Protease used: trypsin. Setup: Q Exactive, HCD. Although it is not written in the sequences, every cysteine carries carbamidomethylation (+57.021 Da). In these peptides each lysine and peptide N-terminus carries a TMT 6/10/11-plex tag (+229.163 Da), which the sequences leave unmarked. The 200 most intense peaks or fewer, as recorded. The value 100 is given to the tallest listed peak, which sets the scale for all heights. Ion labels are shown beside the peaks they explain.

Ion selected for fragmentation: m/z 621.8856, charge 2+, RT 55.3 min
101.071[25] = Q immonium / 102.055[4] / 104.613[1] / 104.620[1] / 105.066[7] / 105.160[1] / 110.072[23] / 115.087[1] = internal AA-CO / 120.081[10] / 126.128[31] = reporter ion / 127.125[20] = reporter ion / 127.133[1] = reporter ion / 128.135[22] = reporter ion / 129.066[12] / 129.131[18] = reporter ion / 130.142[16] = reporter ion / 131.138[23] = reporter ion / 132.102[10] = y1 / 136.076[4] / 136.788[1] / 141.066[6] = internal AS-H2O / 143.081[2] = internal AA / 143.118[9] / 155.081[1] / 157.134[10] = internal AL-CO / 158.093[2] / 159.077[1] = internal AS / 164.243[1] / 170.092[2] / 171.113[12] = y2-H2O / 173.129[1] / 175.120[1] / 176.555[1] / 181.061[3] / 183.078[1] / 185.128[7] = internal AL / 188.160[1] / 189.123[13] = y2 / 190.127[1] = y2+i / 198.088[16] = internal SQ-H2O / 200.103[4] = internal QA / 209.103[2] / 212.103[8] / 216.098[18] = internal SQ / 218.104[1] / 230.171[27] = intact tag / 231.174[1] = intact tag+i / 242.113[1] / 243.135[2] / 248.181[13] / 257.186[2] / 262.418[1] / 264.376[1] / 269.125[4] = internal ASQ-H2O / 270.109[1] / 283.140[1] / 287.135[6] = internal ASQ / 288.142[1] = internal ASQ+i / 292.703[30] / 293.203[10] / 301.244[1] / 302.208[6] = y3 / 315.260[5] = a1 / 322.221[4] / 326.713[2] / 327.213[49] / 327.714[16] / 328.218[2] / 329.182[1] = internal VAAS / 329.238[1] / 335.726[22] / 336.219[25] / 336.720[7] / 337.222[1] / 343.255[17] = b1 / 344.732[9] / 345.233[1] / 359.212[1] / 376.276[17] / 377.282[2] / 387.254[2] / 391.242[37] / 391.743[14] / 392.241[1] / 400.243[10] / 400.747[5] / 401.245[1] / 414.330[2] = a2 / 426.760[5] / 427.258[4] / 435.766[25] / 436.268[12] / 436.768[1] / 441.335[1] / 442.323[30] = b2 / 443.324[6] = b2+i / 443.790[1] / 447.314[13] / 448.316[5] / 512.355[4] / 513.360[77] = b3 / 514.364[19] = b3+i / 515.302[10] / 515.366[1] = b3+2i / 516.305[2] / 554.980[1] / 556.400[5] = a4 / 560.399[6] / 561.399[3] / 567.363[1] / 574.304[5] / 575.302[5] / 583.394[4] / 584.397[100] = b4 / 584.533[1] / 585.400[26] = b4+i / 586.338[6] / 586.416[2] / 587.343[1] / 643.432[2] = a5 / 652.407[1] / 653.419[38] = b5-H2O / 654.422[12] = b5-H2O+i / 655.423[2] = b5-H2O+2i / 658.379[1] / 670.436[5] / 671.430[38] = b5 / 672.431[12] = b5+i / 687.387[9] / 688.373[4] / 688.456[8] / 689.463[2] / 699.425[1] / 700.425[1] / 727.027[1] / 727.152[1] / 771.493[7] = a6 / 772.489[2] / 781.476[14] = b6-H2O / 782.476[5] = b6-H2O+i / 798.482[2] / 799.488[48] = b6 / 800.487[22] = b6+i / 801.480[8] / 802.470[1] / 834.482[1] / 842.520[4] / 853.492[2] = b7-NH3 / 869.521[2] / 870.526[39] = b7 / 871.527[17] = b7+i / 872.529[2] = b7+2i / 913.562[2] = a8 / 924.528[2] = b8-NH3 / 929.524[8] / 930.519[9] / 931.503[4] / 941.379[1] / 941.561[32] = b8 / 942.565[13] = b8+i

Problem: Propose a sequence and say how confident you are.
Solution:
* LVAASQAALGL (high, 99%)

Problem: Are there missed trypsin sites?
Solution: No, none.